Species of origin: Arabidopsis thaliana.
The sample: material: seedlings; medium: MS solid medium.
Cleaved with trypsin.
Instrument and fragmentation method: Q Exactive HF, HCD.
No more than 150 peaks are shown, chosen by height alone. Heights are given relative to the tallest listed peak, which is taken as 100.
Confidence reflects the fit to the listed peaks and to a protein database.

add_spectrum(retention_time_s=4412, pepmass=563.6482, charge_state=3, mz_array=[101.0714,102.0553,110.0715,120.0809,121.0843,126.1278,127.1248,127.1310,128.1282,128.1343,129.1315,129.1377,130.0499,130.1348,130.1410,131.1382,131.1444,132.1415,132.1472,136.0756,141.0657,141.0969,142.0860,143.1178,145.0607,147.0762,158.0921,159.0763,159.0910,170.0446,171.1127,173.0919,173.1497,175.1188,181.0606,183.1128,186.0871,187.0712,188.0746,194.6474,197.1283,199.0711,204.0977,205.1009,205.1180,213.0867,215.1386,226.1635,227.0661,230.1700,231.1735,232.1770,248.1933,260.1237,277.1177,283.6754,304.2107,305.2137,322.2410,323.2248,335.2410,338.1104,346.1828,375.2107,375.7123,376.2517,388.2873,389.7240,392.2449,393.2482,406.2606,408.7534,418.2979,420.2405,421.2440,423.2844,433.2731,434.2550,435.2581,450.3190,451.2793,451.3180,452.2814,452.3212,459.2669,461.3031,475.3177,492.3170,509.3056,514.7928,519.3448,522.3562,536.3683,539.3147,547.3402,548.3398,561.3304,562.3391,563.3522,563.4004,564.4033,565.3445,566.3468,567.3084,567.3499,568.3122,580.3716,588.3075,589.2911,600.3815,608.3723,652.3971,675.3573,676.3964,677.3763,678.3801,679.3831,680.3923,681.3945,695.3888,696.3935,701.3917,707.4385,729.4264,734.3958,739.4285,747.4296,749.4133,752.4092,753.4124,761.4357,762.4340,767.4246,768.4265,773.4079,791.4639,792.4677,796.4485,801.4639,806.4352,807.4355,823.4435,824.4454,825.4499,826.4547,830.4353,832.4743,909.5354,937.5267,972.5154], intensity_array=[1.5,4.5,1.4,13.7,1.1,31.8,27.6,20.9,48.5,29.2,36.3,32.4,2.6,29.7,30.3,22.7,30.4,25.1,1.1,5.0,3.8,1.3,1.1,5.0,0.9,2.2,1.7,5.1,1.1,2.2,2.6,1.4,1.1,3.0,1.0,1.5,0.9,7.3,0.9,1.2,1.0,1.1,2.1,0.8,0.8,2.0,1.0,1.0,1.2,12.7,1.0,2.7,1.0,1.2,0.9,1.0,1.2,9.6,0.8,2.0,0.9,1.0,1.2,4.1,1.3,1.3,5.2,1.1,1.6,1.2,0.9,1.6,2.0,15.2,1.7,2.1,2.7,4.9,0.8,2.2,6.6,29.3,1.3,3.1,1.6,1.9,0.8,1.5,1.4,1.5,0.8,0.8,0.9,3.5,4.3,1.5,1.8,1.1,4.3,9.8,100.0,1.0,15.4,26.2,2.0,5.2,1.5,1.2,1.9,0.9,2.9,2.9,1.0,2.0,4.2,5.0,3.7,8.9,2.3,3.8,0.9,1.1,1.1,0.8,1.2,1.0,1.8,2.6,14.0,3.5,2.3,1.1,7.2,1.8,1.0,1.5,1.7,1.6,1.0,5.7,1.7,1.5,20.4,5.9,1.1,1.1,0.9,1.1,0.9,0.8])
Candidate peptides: {"(+304.21)-DFLSGIGEDK(+304.21)": 0.99}
Chemical formula: C63[13C]14H123N13[15N]4O24 | Monoisotopic mass: 1687.9278 Da | Error: -3.0 ppm | Matched intensity: 68% | Backbone bonds with an ion: 9 of 9 | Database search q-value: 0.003 | Stretches of unproven order: none
Peak assignments:
tag reporter: 128.1282
tag reporter: 129.1315
tag reporter: 129.1377
tag reporter: 126.1278
tag reporter: 131.1444
tag reporter: 130.1410
tag reporter: 130.1348
y1: 451.3180
tag reporter: 128.1343
tag reporter: 127.1248
b2: 567.3084
tag reporter: 132.1415
tag reporter: 131.1382
tag reporter: 127.1310
b5: 824.4454
y2: 566.3468
b1: 420.2405
y4: 752.4092
F immonium: 120.0809
cleaved tag: 305.2137
b3: 680.3923
int GE: 187.0712
b4: 767.4246
b5 13C: 825.4499
b5-H2O: 806.4352
b2 13C: 568.3122
int GE-CO: 159.0763
int GI-CO: 143.1178
E immonium: 102.0553
y3-H2O: 677.3763
y3: 695.3888
y4 13C: 753.4124
a2: 539.3147
y1 13C: 452.3212
a3: 652.3971
int GI: 171.1127
b4-H2O: 749.4133
b3 13C: 681.3945
y2 13C: 567.3499
b4 13C: 768.4265
b5-H2O 13C: 807.4355
b1 13C: 421.2440
a5: 796.4485
a1: 392.2449
y4-H2O: 734.3958
a6: 909.5354
F immonium 13C: 121.0843
tag reporter: 132.1472
b5 13C2: 826.4547
a4: 739.4285
y2 2+: 283.6754
y1 2+: 226.1635
y3 13C: 696.3935
b6: 937.5267
int GE 13C: 188.0746
int SG: 145.0607